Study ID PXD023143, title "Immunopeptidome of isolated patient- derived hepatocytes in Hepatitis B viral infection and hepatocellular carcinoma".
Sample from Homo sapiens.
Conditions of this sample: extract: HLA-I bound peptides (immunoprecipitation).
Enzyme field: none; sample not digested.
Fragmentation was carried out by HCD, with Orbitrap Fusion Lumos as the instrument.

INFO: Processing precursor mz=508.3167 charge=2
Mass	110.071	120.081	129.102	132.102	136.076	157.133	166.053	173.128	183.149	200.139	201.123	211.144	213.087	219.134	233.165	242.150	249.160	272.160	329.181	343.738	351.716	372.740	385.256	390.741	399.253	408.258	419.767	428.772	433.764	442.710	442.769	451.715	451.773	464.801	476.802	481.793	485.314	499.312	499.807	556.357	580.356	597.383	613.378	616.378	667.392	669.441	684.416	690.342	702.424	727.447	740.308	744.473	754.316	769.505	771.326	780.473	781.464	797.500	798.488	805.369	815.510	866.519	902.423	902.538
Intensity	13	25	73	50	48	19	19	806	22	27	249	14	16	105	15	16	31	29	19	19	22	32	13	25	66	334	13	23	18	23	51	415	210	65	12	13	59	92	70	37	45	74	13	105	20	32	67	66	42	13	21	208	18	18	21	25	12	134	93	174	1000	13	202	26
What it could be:
  SIAKRLQSI [99%]
Modified residues: none | Molecular formula: C44H82N14O13 | Mass error: +0.3 ppm | Explained intensity: 66% | Cleavages seen: 8 of 8 | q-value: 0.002 | Species: Homo sapiens | Observed mass: 1014.619 Da
Ion assignments: 132.102 -> y1, 173.128 -> a2, 200.139 -> AK internal, 201.123 -> b2, 219.134 -> y2, 242.150 -> LQ internal, 272.160 -> b3, 329.181 -> y3-H2O, 372.740 -> y6^2, 390.741 -> b7-NH3^2, 399.253 -> b7^2, 408.258 -> y7^2, 433.764 -> b8-H2O^2, 442.769 -> b8^2, 464.801 -> y8^2, 499.312 -> parent-H2O^2, 499.807 -> parent-NH3^2, 556.357 -> b5, 616.378 -> y5, 669.441 -> b6, 727.447 -> y6-NH3, 744.473 -> y6, 769.505 -> a7, 780.473 -> b7-NH3, 797.500 -> b7, 798.488 -> y7-NH3, 815.510 -> y7, 866.519 -> b8-H2O